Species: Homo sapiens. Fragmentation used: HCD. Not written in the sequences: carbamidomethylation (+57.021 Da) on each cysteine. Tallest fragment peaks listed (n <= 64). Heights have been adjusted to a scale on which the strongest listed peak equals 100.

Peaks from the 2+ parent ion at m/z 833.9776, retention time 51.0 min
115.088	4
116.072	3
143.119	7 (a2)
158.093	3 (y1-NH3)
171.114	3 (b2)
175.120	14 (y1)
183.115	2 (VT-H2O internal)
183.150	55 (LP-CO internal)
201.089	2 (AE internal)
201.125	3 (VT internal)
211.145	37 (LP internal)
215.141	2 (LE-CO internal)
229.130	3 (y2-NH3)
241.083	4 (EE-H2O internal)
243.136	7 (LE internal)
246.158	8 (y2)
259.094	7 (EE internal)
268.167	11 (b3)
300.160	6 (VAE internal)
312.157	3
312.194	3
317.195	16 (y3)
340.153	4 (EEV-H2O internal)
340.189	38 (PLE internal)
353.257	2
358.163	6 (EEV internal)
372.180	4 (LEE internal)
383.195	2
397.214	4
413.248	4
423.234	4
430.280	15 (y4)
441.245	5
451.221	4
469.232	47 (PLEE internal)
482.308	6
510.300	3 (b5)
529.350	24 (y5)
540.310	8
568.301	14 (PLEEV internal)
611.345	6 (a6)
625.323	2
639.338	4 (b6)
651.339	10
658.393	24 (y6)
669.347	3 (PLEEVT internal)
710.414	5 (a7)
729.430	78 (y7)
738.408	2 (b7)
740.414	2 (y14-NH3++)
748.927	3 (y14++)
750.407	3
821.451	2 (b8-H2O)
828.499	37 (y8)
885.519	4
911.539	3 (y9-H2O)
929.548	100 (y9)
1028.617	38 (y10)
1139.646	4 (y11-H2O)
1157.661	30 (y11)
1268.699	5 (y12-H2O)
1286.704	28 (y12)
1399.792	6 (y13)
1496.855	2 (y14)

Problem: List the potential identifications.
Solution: GLPLEEVTVAEVLAAR [very high]

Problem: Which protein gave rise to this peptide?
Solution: Arylsulfatase A (ARSA, P15289), residues 99 to 114.

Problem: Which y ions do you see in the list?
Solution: y1, y2, y3, y4, y5, y6, y7, y8, y9, y10, y11, y12, y13 and y14.